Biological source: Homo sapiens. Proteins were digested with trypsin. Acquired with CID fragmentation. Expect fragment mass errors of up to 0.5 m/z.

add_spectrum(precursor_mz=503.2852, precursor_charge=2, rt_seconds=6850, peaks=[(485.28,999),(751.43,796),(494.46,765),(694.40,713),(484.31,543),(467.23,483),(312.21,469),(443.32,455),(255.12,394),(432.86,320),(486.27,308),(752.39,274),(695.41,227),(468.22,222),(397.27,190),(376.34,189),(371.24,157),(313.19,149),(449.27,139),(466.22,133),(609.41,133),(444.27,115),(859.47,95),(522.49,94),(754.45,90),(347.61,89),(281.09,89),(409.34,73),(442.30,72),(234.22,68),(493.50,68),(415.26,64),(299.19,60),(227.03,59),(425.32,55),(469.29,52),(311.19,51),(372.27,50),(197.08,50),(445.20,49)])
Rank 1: (+27.99)-ILGPLSYSK
Match probability: 0.90
Alternative assignments: -
Mods: formylation on the N-terminus
Molecular formula: C47H76N10O14
Monoisotopic mass: 1004.5542 Da
Precursor error: +1.6 ppm
Intensity explained: 66%
Precursor neutral mass: 1004.556 Da
Interpreted peaks:
234.22 → y2 +SK
397.27 → y3 +Y
484.31 → y4 +S
299.19 → y5(2+) +L
694.40 → y6 +P
347.61 → y6(2+)
751.43 → y7 +G
376.34 → y7(2+)
432.86 → y8(2+) +L
255.12 → b2 +(+27.99)-IL
312.21 → b3 +G
409.34 → b4 +P
522.49 → b5 +L
609.41 → b6 +S
859.47 → b8 +YS
466.22 → y4-H2O
467.23 → y4-NH3
754.45 → b7-H2O
494.46 → p-H2O(2+)
695.41 → y6 isotope
752.39 → y7 isotope